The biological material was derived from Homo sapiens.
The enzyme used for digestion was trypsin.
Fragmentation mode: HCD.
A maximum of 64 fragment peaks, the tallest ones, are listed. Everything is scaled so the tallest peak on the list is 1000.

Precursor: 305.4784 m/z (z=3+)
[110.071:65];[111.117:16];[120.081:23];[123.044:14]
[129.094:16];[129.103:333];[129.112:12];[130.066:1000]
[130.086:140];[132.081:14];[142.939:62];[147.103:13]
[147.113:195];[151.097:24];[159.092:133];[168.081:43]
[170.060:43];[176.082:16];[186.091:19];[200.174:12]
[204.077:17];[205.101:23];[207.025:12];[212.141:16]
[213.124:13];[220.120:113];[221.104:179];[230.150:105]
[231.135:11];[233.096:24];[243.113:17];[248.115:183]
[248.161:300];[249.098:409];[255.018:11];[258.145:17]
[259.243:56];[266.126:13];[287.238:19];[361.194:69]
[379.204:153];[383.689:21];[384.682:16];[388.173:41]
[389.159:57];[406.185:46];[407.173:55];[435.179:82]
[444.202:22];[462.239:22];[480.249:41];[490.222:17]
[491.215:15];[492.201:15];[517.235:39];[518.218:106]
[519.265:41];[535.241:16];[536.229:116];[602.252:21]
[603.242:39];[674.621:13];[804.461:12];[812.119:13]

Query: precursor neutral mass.
913.413 Da, where the mass equals 3 times (m/z − 1.00728).

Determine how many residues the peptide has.
Peptide length = 7 residues.

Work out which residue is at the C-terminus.
K (lysine).

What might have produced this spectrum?
(pyro)-QHWTMTK (0.99)

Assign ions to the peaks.
imm(H) = 110.071 | y1-H2O+ = 129.103 | y1-NH3+ = 130.086 | y1+ = 147.113 | imm(W) = 159.092 | int TM-CO = 205.101 | a2+ = 221.104 | y2-H2O+ = 230.150 | y2-NH3+ = 231.135 | int TM = 233.096 | y2+ = 248.161 | b2+ = 249.098 | y3-H2O+ = 361.194 | y3+ = 379.204 | b3+ = 435.179 | y4-H2O+ = 462.239 | y4+ = 480.249 | b4-H2O+ = 518.218 | b4+ = 536.229